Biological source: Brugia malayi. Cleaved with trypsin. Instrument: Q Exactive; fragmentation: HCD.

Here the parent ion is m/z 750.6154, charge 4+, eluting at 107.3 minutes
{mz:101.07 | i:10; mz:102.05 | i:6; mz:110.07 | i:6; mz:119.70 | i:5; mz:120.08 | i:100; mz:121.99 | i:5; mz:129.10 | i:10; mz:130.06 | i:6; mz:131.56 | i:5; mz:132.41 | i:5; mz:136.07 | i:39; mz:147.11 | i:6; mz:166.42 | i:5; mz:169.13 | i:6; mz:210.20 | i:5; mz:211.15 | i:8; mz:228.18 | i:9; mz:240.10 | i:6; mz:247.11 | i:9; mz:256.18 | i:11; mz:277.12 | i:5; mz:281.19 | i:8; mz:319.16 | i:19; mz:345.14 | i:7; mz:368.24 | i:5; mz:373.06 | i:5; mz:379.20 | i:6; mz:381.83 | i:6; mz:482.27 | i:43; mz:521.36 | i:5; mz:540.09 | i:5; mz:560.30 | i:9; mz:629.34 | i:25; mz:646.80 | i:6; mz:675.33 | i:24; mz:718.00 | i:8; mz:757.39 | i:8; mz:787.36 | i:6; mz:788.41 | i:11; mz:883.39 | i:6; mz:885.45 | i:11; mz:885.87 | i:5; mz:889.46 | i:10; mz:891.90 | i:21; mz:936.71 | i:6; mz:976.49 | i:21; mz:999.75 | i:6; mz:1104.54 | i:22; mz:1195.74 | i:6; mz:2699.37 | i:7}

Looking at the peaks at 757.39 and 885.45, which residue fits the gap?
Difference 128.06, in line with glutamine (Q) (residue mass 128.06).

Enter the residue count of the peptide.
Number of residues: 26.

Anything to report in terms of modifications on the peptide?
No, nothing to report.

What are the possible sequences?
RVPEFQQENYTENFIQSTLDAGLGDK - high, 99%

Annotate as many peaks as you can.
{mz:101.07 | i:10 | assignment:immonium Q; mz:102.05 | i:6 | assignment:immonium E; mz:110.07 | i:6 | assignment:?; mz:119.70 | i:5 | assignment:?; mz:120.08 | i:100 | assignment:b(2)-17^2; mz:121.99 | i:5 | assignment:?; mz:129.10 | i:10 | assignment:y(1)-18; mz:130.06 | i:6 | assignment:?; mz:131.56 | i:5 | assignment:?; mz:132.41 | i:5 | assignment:?; mz:136.07 | i:39 | assignment:immonium Y; mz:147.11 | i:6 | assignment:y(1); mz:166.42 | i:5 | assignment:?; mz:169.13 | i:6 | assignment:?; mz:210.20 | i:5 | assignment:?; mz:211.15 | i:8 | assignment:?; mz:228.18 | i:9 | assignment:a(2); mz:240.10 | i:6 | assignment:?; mz:247.11 | i:9 | assignment:?; mz:256.18 | i:11 | assignment:b(2); mz:277.12 | i:5 | assignment:int(EF); mz:281.19 | i:8 | assignment:?; mz:319.16 | i:19 | assignment:y(3); mz:345.14 | i:7 | assignment:int(TEN); mz:368.24 | i:5 | assignment:?; mz:373.06 | i:5 | assignment:?; mz:379.20 | i:6 | assignment:b(6)^2; mz:381.83 | i:6 | assignment:?; mz:482.27 | i:43 | assignment:b(4); mz:521.36 | i:5 | assignment:?; mz:540.09 | i:5 | assignment:?; mz:560.30 | i:9 | assignment:y(6); mz:629.34 | i:25 | assignment:b(5); mz:646.80 | i:6 | assignment:?; mz:675.33 | i:24 | assignment:y(7); mz:718.00 | i:8 | assignment:?; mz:757.39 | i:8 | assignment:b(6); mz:787.36 | i:6 | assignment:?; mz:788.41 | i:11 | assignment:y(8); mz:883.39 | i:6 | assignment:b(14)-17^2; mz:885.45 | i:11 | assignment:b(7); mz:885.87 | i:5 | assignment:?; mz:889.46 | i:10 | assignment:y(9); mz:891.90 | i:21 | assignment:b(14)^2; mz:936.71 | i:6 | assignment:?; mz:976.49 | i:21 | assignment:y(10); mz:999.75 | i:6 | assignment:?; mz:1104.54 | i:22 | assignment:y(11); mz:1195.74 | i:6 | assignment:?; mz:2699.37 | i:7 | assignment:?}

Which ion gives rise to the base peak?
The signal at m/z 120.08 is annotated b(2)-17^2: the first 2 residues (RV), charge 2+ after loss of ammonia.